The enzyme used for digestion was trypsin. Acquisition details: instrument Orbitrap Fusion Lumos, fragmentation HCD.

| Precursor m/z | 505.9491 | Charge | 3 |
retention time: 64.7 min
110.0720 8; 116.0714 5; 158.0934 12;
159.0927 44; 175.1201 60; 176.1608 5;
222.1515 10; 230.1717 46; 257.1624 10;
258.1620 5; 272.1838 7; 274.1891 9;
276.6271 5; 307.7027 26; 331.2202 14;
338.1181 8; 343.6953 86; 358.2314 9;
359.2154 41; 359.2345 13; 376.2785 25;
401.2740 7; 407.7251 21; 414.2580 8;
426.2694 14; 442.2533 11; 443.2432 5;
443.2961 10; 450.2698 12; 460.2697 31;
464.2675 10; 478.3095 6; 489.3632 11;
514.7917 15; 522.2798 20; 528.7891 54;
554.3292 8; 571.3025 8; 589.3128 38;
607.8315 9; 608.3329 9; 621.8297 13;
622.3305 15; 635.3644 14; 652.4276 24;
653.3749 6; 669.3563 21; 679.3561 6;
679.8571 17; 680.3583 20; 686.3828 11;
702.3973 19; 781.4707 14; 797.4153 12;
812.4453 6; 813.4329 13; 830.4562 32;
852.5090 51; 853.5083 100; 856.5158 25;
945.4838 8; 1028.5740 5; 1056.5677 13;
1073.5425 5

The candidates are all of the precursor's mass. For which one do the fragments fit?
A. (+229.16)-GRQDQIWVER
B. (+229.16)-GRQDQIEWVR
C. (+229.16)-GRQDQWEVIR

Option B. Tally of matched b and y ions: 12 for A, 17 for B and 10 for C.

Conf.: 99%
Fragment annotation:
m/z 158.0934: y1-17
m/z 159.0927: W immonium
m/z 175.1201: y1
m/z 222.1515: b2^2
m/z 230.1717: tag ion
m/z 257.1624: y2-17
m/z 274.1891: y2
m/z 343.6953: b4^2
m/z 407.7251: b5^2
m/z 426.2694: b2-17
m/z 443.2432: y3-17
m/z 443.2961: b2
m/z 460.2697: y3
m/z 464.2675: b6^2
m/z 528.7891: b7^2
m/z 554.3292: b3-17
m/z 571.3025: y4-18
m/z 589.3128: y4
m/z 621.8297: b8^2
m/z 622.3305: b8^2 isotope
m/z 669.3563: b4-17
m/z 686.3828: b4
m/z 702.3973: y5
m/z 797.4153: b5-17
m/z 812.4453: y6-18
m/z 813.4329: y6-17
m/z 830.4562: y6
m/z 945.4838: y7
m/z 1028.5740: a7
m/z 1056.5677: b7
m/z 1073.5425: y8